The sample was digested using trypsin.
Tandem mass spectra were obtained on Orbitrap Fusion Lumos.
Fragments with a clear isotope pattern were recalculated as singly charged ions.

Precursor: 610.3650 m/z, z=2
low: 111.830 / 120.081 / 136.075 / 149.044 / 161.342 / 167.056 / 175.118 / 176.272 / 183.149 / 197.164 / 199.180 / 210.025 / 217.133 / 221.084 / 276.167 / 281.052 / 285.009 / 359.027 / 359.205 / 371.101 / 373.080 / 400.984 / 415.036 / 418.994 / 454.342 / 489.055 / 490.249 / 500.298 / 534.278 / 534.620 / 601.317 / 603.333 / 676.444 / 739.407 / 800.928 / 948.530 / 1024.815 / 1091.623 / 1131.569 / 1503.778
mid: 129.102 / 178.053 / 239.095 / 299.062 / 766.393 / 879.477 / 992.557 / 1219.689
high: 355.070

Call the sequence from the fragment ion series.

For precursor m/z 610.3650 and charge 2+: neutral mass 1218.715 Da.

Here is the y series, read from the C-terminus and starting from water plus a proton (19.018):
y1 175.118: +156.100 = R
y3 359.205: +184.087 = perhaps P + S (order unknown)
y4 490.249: +131.044 = M
y5 603.333: +113.084 = L/I
y6 766.393: +163.060 = Y
y7 879.477: +113.084 = L/I
y8 992.557: +113.080 = L/I
y9 1091.623: +99.066 = V
Difference between MH+ and the last y ion: 128.10 = K

These steps get as far as KVLLYLM[184.087 Da]R, leaving the gaps open. L stands for leucine or isoleucine, which have the same mass.

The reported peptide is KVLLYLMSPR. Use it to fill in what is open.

SP accounts for the 184.087 gap (calc. 184.085).
Peptide mass: 1218.716 Da (calculated).

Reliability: 99%
Assigned peaks: 175.118 y1; 359.205 y3; 490.249 y4; 603.333 y5; 766.393 y6; 879.477 y7; 992.557 y8; 1091.623 y9; 454.342 b4; 136.075 imm. Y